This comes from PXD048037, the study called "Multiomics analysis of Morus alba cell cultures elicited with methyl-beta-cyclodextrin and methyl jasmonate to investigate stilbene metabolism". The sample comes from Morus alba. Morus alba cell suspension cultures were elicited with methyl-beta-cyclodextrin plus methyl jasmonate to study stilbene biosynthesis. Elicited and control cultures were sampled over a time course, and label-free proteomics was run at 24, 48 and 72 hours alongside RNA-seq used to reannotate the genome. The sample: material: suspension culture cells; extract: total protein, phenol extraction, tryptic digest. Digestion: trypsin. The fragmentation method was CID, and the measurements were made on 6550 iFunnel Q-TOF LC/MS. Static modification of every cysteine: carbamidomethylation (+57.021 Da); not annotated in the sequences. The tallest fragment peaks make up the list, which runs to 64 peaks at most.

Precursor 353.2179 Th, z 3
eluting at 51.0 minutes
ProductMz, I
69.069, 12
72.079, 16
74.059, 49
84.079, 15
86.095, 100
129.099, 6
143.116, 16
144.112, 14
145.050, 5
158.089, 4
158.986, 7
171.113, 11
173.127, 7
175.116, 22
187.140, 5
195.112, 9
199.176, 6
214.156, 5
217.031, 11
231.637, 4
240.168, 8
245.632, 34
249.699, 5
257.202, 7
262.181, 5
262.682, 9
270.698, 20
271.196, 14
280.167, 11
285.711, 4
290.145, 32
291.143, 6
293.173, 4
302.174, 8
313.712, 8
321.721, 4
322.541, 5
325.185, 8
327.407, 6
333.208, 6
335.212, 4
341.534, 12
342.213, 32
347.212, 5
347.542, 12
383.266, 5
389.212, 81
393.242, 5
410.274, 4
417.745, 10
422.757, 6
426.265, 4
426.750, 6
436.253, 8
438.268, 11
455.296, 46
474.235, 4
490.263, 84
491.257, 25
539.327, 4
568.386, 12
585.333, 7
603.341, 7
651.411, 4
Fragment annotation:
72.08  imm V
74.06  imm T
86.10  imm L/I
143.12  a2
171.11  b2
175.12  y1
195.11  y3^2
245.63  y4^2
290.15  y2
293.17  y5-H2O^2
302.17  y5^2
325.19  b3-NH3
335.21  b6^2
342.21  b3
347.21  precursor-H2O^3
347.54  precursor-NH3^3
389.21  y3
438.27  b4-NH3
455.30  b4
490.26  y4
568.39  b5
585.33  y5-H2O
603.34  y5
651.41  b6-H2O
Matches:
#1 GLK[Carbamyl]IITVDR [favoured]
#2 [Carbamyl]-GLKIITVDR [outside chance]
From protein: Nucleoside diphosphate kinase (L484_001634, W9SL33)